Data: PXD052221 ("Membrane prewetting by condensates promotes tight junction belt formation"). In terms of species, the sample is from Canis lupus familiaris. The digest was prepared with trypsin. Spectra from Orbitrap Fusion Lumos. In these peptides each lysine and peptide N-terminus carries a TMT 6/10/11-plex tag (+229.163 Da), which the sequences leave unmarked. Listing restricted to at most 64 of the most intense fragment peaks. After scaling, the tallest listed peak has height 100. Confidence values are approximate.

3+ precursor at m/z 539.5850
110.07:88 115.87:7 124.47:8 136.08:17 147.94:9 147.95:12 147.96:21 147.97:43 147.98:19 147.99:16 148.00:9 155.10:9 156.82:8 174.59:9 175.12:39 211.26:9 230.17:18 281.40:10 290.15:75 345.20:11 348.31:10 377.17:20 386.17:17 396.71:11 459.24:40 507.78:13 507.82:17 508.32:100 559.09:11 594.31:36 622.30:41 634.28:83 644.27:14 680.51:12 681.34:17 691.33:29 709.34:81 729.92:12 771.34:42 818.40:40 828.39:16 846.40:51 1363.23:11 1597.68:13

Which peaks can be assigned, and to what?
110.07: H immonium, 634.28: y5, 709.34: b4, 290.15: y2, 846.40: b5, 771.34: y6, 622.30: b3, 818.40: a5, 459.24: b2, 175.12: y1, 594.31: a3, 691.33: b4-H2O, 377.17: y6-H2O²⁺, 230.17: cleaved tag, 136.08: Y immonium, 681.34: a4, 386.17: y6²⁺, 828.39: b5-H2O, 345.20: b1

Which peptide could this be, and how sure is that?
  DNYSHHTQDDR | 0.90

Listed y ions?
y1, y2, y5 and y6.

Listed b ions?
b1, b2, b3, b4 and b5.